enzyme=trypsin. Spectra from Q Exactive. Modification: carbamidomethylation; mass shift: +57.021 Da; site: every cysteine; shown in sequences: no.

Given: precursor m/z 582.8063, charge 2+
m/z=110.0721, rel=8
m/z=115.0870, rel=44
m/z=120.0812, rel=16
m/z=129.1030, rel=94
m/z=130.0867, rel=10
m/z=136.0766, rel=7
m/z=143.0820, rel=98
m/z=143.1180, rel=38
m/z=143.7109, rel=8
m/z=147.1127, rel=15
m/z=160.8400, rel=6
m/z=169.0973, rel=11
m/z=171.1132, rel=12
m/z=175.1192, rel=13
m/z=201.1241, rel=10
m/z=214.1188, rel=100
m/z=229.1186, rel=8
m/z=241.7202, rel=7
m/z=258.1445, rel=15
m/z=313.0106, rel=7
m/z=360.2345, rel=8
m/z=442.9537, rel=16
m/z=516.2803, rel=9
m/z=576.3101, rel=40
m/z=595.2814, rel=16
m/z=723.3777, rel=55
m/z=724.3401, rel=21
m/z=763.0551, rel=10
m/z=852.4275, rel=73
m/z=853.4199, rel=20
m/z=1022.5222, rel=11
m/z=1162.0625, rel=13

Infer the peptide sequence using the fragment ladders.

Given a precursor m/z of 582.8063 and a charge of 2+, the neutral mass equals 1163.598 Da.

y-ion ladder, read starting at the C-terminus, from H2O plus a proton (19.018):
y1 147.1127: +128.0949 = K
y3 360.2345: +213.1218 = a gap that may be G + R, or N + V (this step gives no order)
y5 576.3101: +216.0756 = a gap that may be D + T, or E + S (this step gives no order)
y6 723.3777: +147.0676 = F
y7 852.4275: +129.0498 = E
y9 1022.5222: +170.0947 = a gap that may be A + V, or G + L/I (this step gives no order)
Between the last y ion and the whole peptide (MH+): 142.08 = maybe A + A

Reading the b ions from the N-terminus, with a proton (1.007) as the start:
b2 143.0820: +142.0747 = maybe A + A
b3 214.1188: +71.0368 = A

The complement of y 852.4275 lies 99.07 from b 214.1188: V

Reading, N- to C-terminus: (142.0747 Da)AVEF(216.0756 Da)(213.1218 Da)K (unresolved stretches are given as masses).

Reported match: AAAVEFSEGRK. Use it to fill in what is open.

The gap of 142.0747 is AA, calculated 142.074.
The gap of 216.0756 is SE, calculated 216.075.
The gap of 213.1218 is GR, calculated 213.123.
Peptide mass: 1163.593 Da (calculated).

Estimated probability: 0.99
Matched peaks: a2 = 115.09 | imm(F) = 120.08 | y1-H2O = 129.10 | y1-NH3 = 130.09 | b2 = 143.08 | internal-AV-CO = 143.12 | y1 = 147.11 | internal-AV = 171.11 | internal-VE-CO = 201.12 | b3 = 214.12 | internal-VE = 229.12 | y3 = 360.23 | y5 = 576.31 | y6 = 723.38 | y7 = 852.43 | y9 = 1022.52